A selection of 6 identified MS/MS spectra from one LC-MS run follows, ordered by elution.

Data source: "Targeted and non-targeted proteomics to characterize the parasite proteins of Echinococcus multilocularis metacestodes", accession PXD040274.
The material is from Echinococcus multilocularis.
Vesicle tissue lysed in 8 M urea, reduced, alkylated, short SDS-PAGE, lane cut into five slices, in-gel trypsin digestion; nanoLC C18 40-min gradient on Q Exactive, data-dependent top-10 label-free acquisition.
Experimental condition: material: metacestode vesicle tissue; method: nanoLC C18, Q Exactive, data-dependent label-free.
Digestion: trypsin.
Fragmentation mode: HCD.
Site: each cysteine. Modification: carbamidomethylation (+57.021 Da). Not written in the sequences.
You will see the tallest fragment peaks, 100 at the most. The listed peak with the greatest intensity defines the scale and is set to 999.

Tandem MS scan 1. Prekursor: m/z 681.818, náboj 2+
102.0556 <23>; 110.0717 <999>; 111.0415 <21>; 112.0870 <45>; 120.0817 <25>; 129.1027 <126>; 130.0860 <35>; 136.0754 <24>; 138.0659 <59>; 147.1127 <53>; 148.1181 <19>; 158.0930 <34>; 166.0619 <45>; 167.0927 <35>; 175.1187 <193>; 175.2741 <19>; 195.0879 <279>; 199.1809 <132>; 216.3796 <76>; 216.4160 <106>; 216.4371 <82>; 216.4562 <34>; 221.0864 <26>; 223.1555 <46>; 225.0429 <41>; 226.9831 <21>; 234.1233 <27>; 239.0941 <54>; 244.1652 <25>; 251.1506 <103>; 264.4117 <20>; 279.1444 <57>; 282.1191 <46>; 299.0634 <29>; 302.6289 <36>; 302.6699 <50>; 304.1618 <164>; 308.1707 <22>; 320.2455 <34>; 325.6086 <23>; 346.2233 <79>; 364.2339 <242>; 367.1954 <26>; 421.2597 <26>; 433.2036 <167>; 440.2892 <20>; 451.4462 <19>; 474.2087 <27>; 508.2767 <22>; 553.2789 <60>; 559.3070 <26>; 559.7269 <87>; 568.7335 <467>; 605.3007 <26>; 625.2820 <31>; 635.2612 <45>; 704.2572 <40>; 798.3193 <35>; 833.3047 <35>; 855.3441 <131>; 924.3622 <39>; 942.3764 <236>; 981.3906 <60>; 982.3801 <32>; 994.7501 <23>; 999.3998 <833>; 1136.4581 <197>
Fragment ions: E immonium = 102.0556, H immonium = 110.0717, R-17 immonium = 112.0870, Y immonium = 136.0754, y1-17 = 158.0930, int. HG-28 = 167.0927, y1 = 175.1187, int. HG = 195.0879, a2 = 199.1809, int. IH-28 = 223.1555, int. IH = 251.1506, int. HGS = 282.1191, y2 = 304.1618, int. IHG = 308.1707, b3-18 = 346.2233, b3 = 364.2339, b4 = 421.2597, y3 = 433.2036, y10-18^2+ = 559.7269, y10^2+ = 568.7335, y11^2+ = 625.2820, y5 = 635.2612, y6 = 798.3193, y7 = 855.3441, y8-18 = 924.3622, y8 = 942.3764, y9-18 = 981.3906, y9-17 = 982.3801, y9 = 999.3998, y10 = 1136.4581
Suggested sequence: IIHGSGYSDEER
Probability correct: 0.99
Other contenders: none
Modifications: none | Calculated monoisotopic mass: 1361.6212 Da | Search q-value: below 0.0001

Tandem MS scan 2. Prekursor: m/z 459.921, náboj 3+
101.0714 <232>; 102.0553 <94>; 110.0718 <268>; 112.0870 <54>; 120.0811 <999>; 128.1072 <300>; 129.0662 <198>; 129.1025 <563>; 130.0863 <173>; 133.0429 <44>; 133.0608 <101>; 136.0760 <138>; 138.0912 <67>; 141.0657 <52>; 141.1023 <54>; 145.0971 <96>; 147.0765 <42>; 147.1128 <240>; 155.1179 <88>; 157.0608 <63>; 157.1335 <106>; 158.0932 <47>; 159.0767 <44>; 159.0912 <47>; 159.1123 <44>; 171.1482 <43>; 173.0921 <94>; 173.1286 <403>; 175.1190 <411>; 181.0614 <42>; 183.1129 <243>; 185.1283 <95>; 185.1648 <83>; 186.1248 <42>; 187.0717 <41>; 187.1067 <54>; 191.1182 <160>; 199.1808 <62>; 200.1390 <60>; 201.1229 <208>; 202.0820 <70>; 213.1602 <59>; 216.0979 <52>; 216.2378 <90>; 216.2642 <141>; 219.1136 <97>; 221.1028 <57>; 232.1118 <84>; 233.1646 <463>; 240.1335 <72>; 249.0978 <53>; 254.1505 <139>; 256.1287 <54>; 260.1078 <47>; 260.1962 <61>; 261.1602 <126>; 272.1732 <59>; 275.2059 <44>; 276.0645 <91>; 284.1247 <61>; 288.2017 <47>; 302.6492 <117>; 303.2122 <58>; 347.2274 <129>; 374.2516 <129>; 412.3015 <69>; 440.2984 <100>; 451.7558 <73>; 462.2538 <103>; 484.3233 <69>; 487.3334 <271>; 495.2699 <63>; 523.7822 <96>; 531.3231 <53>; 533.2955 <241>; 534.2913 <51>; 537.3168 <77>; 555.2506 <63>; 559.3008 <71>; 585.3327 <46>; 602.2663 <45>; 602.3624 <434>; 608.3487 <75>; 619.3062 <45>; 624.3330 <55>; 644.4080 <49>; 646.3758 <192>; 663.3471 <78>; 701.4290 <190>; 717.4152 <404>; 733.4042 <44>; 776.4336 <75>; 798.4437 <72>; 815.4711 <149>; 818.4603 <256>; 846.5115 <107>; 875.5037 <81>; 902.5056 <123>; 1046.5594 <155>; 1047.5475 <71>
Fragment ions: R-17 immonium = 112.0870, F immonium = 120.0811, y1-17 = 158.0932, y1 = 175.1190, int. AGS = 216.0979, a2 = 233.1646, b2 = 261.1602, y2 = 303.2122, y3 = 374.2516, y8^2+ = 451.7558, y4 = 487.3334, y9^2+ = 495.2699, y10^2+ = 523.7822, y11^2+ = 559.3008, y5-17 = 585.3327, y5 = 602.3624, y6 = 701.4290, y7-17 = 798.4437, y7 = 815.4711, y8 = 902.5056, y10 = 1046.5594
Suggested sequence: IFAGSSNVDLAKR
Probability correct: 0.99
Other contenders: none
Modifications: none | Calculated monoisotopic mass: 1376.7412 Da | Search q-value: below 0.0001

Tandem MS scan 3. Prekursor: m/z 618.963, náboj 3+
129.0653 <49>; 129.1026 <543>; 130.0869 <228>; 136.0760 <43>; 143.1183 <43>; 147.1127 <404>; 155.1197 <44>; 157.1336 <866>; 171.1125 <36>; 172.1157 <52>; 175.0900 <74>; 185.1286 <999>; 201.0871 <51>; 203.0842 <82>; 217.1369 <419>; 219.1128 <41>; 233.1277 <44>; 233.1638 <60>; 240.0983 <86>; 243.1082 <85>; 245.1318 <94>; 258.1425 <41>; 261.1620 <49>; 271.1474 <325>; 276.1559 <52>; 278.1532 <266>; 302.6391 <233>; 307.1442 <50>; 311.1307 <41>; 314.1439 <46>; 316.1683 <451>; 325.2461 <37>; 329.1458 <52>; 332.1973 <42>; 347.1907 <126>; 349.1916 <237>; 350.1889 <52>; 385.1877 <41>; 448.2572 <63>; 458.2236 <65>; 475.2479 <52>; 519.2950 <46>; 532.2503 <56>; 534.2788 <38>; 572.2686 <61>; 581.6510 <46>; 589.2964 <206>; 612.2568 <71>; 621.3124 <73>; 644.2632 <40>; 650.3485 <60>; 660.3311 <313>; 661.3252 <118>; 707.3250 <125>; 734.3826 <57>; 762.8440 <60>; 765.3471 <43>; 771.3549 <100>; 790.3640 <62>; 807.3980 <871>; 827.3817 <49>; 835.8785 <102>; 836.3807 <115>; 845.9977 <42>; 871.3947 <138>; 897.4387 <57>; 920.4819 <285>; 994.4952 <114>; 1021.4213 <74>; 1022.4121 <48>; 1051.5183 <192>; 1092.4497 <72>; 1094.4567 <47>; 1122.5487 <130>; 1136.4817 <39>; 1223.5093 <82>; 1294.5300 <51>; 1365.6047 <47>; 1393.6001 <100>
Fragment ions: y1-18 = 129.1026, y1-17 = 130.0869, Y immonium = 136.0760, y1 = 147.1127, a2 = 157.1336, b2 = 185.1286, y2 = 278.1532, int. AEQ = 329.1458, y3 = 349.1916, y4 = 448.2572, y5 = 519.2950, y12^2+ = 707.3250, y13-17^2+ = 762.8440, y13^2+ = 771.3549, y14^2+ = 835.8785, y14^2+ iso1 = 836.3807, y15^2+ = 871.3947
Suggested sequence: LAEQAERYEDMAVAMK
Probability correct: 0.99
Other contenders: none
Modifications: none | Calculated monoisotopic mass: 1853.8652 Da | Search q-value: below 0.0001

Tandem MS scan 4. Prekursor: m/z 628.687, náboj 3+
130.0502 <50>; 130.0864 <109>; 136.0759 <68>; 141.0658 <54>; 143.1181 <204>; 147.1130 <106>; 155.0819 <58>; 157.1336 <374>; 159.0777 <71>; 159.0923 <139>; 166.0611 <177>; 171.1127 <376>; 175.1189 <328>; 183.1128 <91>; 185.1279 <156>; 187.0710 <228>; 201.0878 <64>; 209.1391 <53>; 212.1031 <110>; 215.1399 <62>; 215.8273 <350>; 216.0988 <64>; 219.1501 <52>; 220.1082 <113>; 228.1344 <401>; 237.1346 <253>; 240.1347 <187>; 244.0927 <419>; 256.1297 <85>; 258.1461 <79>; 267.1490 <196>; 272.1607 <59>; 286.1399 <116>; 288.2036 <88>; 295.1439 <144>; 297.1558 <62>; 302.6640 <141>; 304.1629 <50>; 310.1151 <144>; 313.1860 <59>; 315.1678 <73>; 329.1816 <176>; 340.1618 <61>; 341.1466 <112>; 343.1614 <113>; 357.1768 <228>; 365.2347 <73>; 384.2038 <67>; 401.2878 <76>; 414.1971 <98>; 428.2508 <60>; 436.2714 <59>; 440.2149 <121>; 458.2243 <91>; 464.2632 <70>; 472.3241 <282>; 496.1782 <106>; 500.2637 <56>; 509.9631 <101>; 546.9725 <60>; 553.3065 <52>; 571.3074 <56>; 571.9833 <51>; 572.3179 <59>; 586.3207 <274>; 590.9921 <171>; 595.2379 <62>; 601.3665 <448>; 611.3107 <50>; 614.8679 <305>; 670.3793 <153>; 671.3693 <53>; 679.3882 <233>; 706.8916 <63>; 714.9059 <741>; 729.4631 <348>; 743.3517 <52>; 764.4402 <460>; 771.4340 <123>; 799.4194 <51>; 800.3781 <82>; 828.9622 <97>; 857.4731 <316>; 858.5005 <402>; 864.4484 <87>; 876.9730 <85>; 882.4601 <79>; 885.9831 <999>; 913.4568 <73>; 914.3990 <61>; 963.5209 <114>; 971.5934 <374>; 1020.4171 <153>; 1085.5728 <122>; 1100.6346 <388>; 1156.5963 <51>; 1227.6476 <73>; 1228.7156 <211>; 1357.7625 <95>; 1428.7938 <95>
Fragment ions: a2 = 143.1181, int. GE-28 = 159.0777, b2 = 171.1127, y1 = 175.1189, int. GE = 187.0710, int. AE = 201.0878, b3 = 228.1344, int. EK-18 = 240.1347, int. GGE = 244.0927, int. EK = 258.1461, int. GEV = 286.1399, y2 = 288.2036, a4 = 329.1816, int. GGEV = 343.1614, b4 = 357.1768, y6^2+ = 365.2347, b8-17^2+ = 384.2038, y3 = 401.2878, int. VAEK = 428.2508, int. AEKE = 458.2243, y4 = 472.3241, y15^3+ = 571.9833, y15^3+ iso1 = 572.3179, y16^3+ = 590.9921, y5 = 601.3665, y10^2+ = 614.8679, y11-18^2+ = 670.3793, y11^2+ = 679.3882, y12^2+ = 714.9059, y6 = 729.4631, y13^2+ = 764.4402, y14^2+ = 828.9622, y15^2+ = 857.4731, y7 = 858.5005, y16-18^2+ = 876.9730, y16^2+ = 885.9831, b9 = 913.4568, y8 = 971.5934, y9 = 1100.6346, y10 = 1228.7156, y11 = 1357.7625, y12 = 1428.7938
Suggested sequence: LGGEVAEKELEKEALLR
Probability correct: 0.99
Other contenders: none
Modifications: none | Calculated monoisotopic mass: 1883.0364 Da | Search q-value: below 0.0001
Probable co-eluting peptide: ALQASAIAAWQGKPENVK/3 at m/z 628.01, with y1 = 147.1130, b2 = 185.1279, b3 = 313.1860, y5 = 586.3207, y7 = 771.4340, y9 = 1085.5728, y11 = 1227.6476

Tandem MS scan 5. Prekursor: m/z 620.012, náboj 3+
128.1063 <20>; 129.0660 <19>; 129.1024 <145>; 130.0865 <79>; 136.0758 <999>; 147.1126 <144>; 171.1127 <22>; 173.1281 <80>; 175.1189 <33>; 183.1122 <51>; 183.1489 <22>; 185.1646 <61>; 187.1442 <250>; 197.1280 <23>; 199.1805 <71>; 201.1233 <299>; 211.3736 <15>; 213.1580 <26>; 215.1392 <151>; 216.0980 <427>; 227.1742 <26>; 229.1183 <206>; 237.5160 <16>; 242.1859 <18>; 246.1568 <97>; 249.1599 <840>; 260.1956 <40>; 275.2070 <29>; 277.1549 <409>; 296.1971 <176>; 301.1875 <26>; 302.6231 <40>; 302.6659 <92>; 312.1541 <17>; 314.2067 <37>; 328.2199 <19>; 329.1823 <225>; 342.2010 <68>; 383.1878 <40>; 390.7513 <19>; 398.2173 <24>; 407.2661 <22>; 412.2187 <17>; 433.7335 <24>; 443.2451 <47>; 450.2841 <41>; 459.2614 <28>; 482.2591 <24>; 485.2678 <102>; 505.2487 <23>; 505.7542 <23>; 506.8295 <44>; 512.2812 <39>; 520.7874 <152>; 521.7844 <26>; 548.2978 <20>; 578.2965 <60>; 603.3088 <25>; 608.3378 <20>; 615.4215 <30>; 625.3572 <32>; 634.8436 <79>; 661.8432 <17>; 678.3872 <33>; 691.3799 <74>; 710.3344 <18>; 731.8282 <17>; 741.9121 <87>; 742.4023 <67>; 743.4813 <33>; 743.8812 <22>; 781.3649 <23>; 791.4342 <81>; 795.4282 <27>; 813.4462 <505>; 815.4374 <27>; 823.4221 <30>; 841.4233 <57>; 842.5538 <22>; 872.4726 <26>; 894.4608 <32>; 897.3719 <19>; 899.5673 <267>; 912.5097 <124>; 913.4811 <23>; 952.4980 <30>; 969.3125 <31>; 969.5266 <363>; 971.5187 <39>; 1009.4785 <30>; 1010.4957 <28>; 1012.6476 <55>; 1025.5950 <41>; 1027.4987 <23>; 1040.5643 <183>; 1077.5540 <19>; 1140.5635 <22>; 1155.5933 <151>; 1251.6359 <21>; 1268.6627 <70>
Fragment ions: y1-18 = 129.1024, y1-17 = 130.0865, Y immonium = 136.0758, y1 = 147.1126, int. VT-28 = 173.1281, int. VT-18 = 183.1122, int. LV-28 = 185.1646, int. TI-28 = 187.1442, int. TI-18 = 197.1280, int. II-28 = 199.1805, int. VT = 201.1233, int. LV = 213.1580, int. TI = 215.1392, int. II = 227.1742, y2-18 = 242.1859, a2 = 249.1599, y2 = 260.1956, b2 = 277.1549, int. LVT-18 = 296.1971, int. LVT = 314.2067, int. TII = 328.2199, y3 = 407.2661, b4-18 = 459.2614, y8^2+ = 485.2678, y9-17^2+ = 512.2812, y9^2+ = 520.7874, y10^2+ = 578.2965, y11^2+ = 634.8436, y5 = 678.3872, y12^2+ = 691.3799, int. PGHRDF = 710.3344, y13^2+ = 741.9121, y14^2+ = 791.4342, y6 = 815.4374, y7 = 872.4726, y8-17 = 952.4980, y8 = 969.5266, y9 = 1040.5643, y10 = 1155.5933, y11-17 = 1251.6359, y11 = 1268.6627
Suggested sequence: YLVTIIDAPGHRDFIK
Probability correct: 0.99
Other contenders: none
Modifications: none | Calculated monoisotopic mass: 1857.0149 Da | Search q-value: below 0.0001
Probable co-eluting peptide: DLIGVQNLIKK/2 at m/z 620.89, with b2 = 229.1183, y2 = 275.2070, b3 = 342.2010, y5 = 615.4215, y6 = 743.4813, y8 = 899.5673, y9 = 1012.6476

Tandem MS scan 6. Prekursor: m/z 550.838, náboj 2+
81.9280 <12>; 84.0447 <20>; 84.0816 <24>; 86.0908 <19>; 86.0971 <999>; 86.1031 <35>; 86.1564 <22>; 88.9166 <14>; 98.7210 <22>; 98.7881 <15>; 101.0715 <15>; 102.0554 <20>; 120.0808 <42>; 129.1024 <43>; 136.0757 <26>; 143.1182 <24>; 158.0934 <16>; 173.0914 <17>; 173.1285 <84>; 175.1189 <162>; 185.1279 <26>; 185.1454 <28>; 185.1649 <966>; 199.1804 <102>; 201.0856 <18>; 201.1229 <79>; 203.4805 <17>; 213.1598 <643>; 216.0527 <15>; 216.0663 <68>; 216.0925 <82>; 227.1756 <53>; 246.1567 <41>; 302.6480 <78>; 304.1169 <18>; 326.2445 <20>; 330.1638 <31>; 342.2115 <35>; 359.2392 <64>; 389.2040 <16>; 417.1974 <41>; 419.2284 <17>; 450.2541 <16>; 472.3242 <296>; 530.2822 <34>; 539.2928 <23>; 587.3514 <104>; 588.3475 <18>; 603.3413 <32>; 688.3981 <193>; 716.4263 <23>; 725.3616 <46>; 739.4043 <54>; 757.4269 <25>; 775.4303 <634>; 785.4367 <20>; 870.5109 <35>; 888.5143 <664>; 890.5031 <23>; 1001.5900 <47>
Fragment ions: L/I immonium = 86.0971, y1-17 = 158.0934, int. LS-28 = 173.1285, y1 = 175.1189, int. LA = 185.1279, a2 = 185.1649, int. LL-28 = 199.1804, int. LS = 201.1229, b2 = 213.1598, int. LL = 227.1756, y2 = 246.1567, b3 = 326.2445, int. TDI = 330.1638, y3-17 = 342.2115, y3 = 359.2392, int. LSTD = 417.1974, y4 = 472.3242, y5 = 587.3514, y6 = 688.3981, y7-18 = 757.4269, y7 = 775.4303, y8-18 = 870.5109, y8 = 888.5143, y9 = 1001.5900
Suggested sequence: VLLSTDILAR
Probability correct: 0.99
Other contenders: none
Modifications: none | Calculated monoisotopic mass: 1099.6601 Da | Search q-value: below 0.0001